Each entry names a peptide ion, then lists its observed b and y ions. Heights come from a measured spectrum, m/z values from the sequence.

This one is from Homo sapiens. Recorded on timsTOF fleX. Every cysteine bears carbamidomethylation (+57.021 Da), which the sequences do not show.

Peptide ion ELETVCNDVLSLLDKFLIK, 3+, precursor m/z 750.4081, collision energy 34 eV
(839.466,53%) "y14(2+)"
(865.438,10%) "b15(2+)"
(889.000,43%) "y15(2+)"
(939.524,100%) "y16(2+)"
(1004.045,48%) "y17(2+)"
(1060.462,30%) "b9"
(1060.587,28%) "y18(2+)"
(1076.671,52%) "y9"

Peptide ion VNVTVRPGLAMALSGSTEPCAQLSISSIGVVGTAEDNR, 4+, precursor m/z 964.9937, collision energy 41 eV
(652.826,62%) "y13(2+)"
(705.400,100%) "b14(2+)"
(762.338,30%) "y7"
(861.406,28%) "y8"
(892.472,64%) "b18(2+)"
(908.974,41%) "y18(2+)"
(936.562,13%) "b9"
(940.999,37%) "b19(2+)"
(960.474,92%) "y9"
(988.989,59%) "y19(2+)"
(1007.600,28%) "b10"
(1017.496,67%) "y10"
(1021.014,43%) "b20(2+)"
(1037.515,49%) "y20(2+)"
(1056.532,34%) "b21(2+)"
(1138.640,51%) "b11"

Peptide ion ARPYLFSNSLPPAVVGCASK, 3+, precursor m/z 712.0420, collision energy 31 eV
(888.461,65%) "y9"
(953.990,100%) "y18(2+)"
(985.514,100%) "y10"
(1036.521,77%) "b9"
(1149.605,24%) "b10"

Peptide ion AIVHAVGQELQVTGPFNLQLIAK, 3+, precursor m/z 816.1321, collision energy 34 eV
(881.468,37%) "b17(2+)"
(905.484,14%) "b9"
(928.517,30%) "y17(2+)"
(938.010,74%) "b18(2+)"
(946.572,79%) "y8"
(1002.039,55%) "b19(2+)"
(1013.570,37%) "y19(2+)"
(1018.568,42%) "b10"
(1043.625,53%) "y9"
(1100.646,74%) "y10"
(1115.123,100%) "b21(2+)"
(1146.627,53%) "b11"
(1201.694,52%) "y11"

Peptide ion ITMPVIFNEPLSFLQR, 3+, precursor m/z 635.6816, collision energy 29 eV
(860.499,100%) "y7"
(916.496,30%) "b8"
(989.541,25%) "y8"
(1045.539,36%) "b9"
(1103.584,83%) "y9"

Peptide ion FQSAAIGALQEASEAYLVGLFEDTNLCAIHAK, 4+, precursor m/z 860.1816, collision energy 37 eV
(618.325,6%) "b6"
(675.346,7%) "b7"
(844.427,33%) "y15(2+)"
(859.467,14%) "b9"
(900.969,28%) "y16(2+)"
(926.488,15%) "y8"
(982.501,59%) "y17(2+)"
(987.526,20%) "b10"
(1018.020,100%) "y18(2+)"
(1027.535,24%) "y9"
(1082.541,28%) "y19(2+)"
(1116.568,33%) "b11"
(1126.057,14%) "y20(2+)"
(1142.562,18%) "y10"
(1161.575,33%) "y21(2+)"

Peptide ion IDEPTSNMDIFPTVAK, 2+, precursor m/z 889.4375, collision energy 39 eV
(888.377,49%) "b8"
(890.498,48%) "y8"
(1003.404,51%) "b9"
(1021.539,30%) "y9"
(1116.488,66%) "b10"
(1135.582,100%) "y10"

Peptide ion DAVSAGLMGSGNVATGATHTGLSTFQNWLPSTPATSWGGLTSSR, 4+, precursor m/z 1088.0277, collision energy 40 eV
(889.408,14%) "b10"
(946.430,23%) "b11"
(950.469,49%) "y9"
(984.976,73%) "b22(2+)"
(1028.492,47%) "b23(2+)"
(1051.517,53%) "y10"
(1060.473,46%) "b12"
(1097.040,29%) "y20(2+)"
(1122.554,33%) "y11"
(1219.607,35%) "y12"
(1247.622,100%) "y23(2+)"

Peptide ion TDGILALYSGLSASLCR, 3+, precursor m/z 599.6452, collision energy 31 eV
(693.335,41%) "y6"
(806.419,20%) "y7"
(847.456,71%) "b8"
(848.440,100%) "y16(2+)"
(863.440,19%) "y8"
(934.488,66%) "b9"
(950.472,75%) "y9"
(991.509,37%) "b10"
(1113.536,90%) "y10"

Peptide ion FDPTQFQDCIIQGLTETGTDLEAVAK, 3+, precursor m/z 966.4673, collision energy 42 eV
(823.436,5%) "y16(2+)"
(846.457,5%) "y8"
(864.389,9%) "b7"
(903.478,33%) "y9"
(979.416,18%) "b8"
(1004.526,100%) "y10"
(1017.507,5%) "y19(2+)"
(1081.536,23%) "y20(2+)"
(1133.568,12%) "y11"
(1139.446,14%) "b9"
(1234.616,17%) "y12"
(1252.530,19%) "b10"
(1269.623,11%) "y23(2+)"

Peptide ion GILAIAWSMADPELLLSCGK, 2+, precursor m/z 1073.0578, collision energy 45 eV
(812.466,74%) "b8"
(943.507,19%) "b9"
(1014.544,75%) "b10"
(1016.544,84%) "y9"
(1129.571,46%) "b11"
(1131.571,100%) "y10"

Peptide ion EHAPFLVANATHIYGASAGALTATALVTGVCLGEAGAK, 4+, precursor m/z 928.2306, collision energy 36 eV
(805.387,21%) "y8"
(904.456,23%) "y9"
(925.963,22%) "b18(2+)"
(930.498,47%) "y20(2+)"
(954.474,18%) "b19(2+)"
(961.477,100%) "y10"
(989.992,90%) "b20(2+)"
(1046.534,36%) "b21(2+)"
(1062.525,30%) "y11"
(1161.593,15%) "y12"
(1218.619,35%) "b25(2+)"